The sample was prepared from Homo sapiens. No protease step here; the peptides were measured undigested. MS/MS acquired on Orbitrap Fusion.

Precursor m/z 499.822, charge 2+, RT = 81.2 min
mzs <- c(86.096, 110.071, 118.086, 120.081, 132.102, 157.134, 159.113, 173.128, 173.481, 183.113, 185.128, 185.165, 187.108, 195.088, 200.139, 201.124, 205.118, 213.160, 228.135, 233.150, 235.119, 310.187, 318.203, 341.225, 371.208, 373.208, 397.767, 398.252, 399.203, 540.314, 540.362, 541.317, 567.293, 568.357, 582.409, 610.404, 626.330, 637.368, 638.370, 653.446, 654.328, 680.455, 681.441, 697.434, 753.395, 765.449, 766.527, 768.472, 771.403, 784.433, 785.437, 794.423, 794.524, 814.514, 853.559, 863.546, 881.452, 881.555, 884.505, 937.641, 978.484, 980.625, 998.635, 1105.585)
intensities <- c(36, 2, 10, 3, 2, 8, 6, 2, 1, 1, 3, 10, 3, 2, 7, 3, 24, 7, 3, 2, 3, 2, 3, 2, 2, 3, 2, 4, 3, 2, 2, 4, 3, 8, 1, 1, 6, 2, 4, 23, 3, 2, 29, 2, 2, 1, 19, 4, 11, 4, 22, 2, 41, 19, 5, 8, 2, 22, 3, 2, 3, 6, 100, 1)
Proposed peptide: ALGRLGILSV (confidence 99%)
Mods: none | Calculated monoisotopic mass: 997.6284 Da | Explained intensity: 71% | Bond coverage: 6 of 9 | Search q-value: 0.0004 | From protein: Rho guanine nucleotide exchange factor TIAM2 (TIAM2, Q8IVF5) | Neutral mass: 997.629 Da | Order taken from the database: A1-L2, G3-R4, L5-G6
Matched peaks: 86.10 -> imm L/I | 118.09 -> y(1) | 157.13 -> a(2) | 173.13 -> int LS-CO | 183.11 -> int LS-H2O | 185.13 -> b(2) | 187.11 -> y(2)-H2O | 201.12 -> int LS | 205.12 -> y(2) | 318.20 -> y(3) | 341.23 -> b(7)(2+) | 397.77 -> b(8)(2+) | 398.25 -> b(4) | 540.36 -> a(6) | 568.36 -> b(6) | 653.45 -> a(7) | 681.44 -> b(7) | 766.53 -> a(8) | 794.52 -> b(8) | 814.51 -> y(8) | 853.56 -> a(9) | 863.55 -> b(9)-H2O | 881.56 -> b(9) | 998.64 -> p